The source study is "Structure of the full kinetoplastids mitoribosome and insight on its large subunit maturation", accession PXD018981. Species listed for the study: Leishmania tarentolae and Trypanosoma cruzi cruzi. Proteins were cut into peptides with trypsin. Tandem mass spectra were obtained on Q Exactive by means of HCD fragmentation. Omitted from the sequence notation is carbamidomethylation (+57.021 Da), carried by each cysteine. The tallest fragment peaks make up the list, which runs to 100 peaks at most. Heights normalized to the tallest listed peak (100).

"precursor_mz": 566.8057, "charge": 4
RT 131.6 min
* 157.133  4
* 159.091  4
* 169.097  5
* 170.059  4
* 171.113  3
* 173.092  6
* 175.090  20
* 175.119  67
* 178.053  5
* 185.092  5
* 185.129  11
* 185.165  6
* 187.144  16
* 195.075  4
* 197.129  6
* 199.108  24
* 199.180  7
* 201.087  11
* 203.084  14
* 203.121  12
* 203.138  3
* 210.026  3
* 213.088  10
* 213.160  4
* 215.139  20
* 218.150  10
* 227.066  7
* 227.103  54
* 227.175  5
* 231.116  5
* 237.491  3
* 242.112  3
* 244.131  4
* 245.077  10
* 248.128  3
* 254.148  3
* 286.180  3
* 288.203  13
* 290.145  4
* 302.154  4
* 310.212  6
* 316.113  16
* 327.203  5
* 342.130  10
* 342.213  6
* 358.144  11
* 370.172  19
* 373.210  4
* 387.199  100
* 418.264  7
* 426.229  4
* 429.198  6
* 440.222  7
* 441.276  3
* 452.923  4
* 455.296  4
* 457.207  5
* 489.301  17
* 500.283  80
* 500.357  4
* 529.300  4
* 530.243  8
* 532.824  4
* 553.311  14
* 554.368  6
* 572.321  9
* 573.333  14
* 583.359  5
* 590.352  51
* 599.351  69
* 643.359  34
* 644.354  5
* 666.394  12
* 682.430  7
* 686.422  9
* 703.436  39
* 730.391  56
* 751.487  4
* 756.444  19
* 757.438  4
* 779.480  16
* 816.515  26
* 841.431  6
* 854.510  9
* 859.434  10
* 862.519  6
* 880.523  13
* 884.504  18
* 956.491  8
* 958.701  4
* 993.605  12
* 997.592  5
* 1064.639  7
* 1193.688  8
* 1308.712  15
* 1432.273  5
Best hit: KSSHLLLTLAEDPEMVLPDR 99%
Chemical formula: C99H166N26O32S
Calculated monoisotopic mass: 2263.1882 Da
Matched intensity: 64%
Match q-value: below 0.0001
Source protein: Ribosomal protein L22p/L17e (LtaPh_2208300, A0A640KFR6)
Protein positions: 227-246
Protein's organism: Leishmania tarentolae
Measured neutral mass: 2263.194 Da
Assigned peaks:
387.199  y3
500.283  y4
599.351  y5
175.119  y1
730.391  y6
227.103  internal-PE
199.108  b2-NH3
215.139  internal-LT
370.172  y3-NH3
187.144  internal-LT-CO
316.113  internal-AED
779.480  b7
1308.712  b12
553.311  b5
880.523  b8
666.394  b6
993.605  b9
203.121  internal-MV-CO
358.144  internal-PEM
185.129  internal-LA
201.087  internal-AE
245.077  internal-ED
342.130  internal-EDP
859.434  y7
213.088  internal-DP
1193.688  b11
956.491  y8
440.222  b4
227.066  internal-ED-H2O
199.180  internal-LL-CO
1064.639  b10
310.212  internal-VLP
841.431  y7-H2O
429.198  internal-LAED
185.165  internal-VL-CO
197.129  internal-LT-H2O
173.092  internal-AE-CO
862.519  b8-H2O
185.092  internal-DP-CO
231.116  internal-MV
227.175  internal-LL
290.145  y2
213.160  internal-VL
157.133  internal-LA-CO
532.824  b10^2+
751.487  a7
Likely co-fragmented peptide: AMVKAAALQLLTASLAK [z=3] - b2 203.084, y2 218.150, b3 302.154, y4 418.264, y5 489.301, b6 572.321, y6 590.352, b7 643.359, y7 703.436, b8 756.444, y8 816.515, b9 884.504, b10 997.592